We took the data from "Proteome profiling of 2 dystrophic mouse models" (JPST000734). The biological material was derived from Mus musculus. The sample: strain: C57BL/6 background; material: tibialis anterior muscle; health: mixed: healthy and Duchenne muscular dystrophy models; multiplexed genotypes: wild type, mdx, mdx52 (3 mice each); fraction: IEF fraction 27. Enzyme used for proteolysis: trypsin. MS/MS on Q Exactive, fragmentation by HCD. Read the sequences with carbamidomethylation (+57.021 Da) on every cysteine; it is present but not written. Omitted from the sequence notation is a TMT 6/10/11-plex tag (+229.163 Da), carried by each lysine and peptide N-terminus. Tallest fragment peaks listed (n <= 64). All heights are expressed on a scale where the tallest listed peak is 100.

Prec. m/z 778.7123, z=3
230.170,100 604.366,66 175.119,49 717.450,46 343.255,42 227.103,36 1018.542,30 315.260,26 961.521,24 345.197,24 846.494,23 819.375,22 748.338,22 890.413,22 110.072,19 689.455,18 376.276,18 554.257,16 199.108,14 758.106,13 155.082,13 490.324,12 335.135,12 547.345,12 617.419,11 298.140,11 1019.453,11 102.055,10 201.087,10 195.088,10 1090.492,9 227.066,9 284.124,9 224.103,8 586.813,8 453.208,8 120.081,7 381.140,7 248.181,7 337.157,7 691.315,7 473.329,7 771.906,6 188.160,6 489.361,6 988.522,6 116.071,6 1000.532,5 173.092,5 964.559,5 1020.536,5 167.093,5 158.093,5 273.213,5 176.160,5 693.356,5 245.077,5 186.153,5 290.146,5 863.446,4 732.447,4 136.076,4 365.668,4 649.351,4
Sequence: IFGGIEDGPEAEAAGHTYDR
Confidence: 99%
Monoisotopic mass: 2333.1127 Da
Bond coverage: 18 of 19
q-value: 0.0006
Protein: GTP-binding protein RAD (Rrad, O88667)
Stretches of unproven order: P9-E10
Peak assignments: 175.119 -> y(1) | 290.146 -> y(2) | 453.208 -> y(3) | 554.257 -> y(4) | 691.315 -> y(5) | 748.338 -> y(6) | 819.375 -> y(7) | 890.413 -> y(8) | 1019.453 -> y(9) | 1090.492 -> y(10) | 343.255 -> b(1) | 490.324 -> b(2) | 547.345 -> b(3) | 604.366 -> b(4) | 717.450 -> b(5) | 846.494 -> b(6) | 961.521 -> b(7) | 1018.542 -> b(8) | 158.093 -> y(1)-NH3 | 337.157 -> y(5)-H2O++ | 365.668 -> y(6)-H2O++ | 1000.532 -> b(8)-H2O | 315.260 -> a(1) | 689.455 -> a(5) | 155.082 -> internal-GP | 167.093 -> internal-GH-CO | 173.092 -> internal-EA-CO | 195.088 -> internal-GH | 199.108 -> internal-PE-CO | 201.087 -> internal-EA | 227.066 -> internal-ED-H2O | 227.103 -> internal-PE | 245.077 -> internal-ED | 284.124 -> internal-GPE | 298.140 -> internal-PEA | 102.055 -> imm(E) | 110.072 -> imm(H) | 120.081 -> imm(F) | 136.076 -> imm(Y) | 230.170 -> whole tag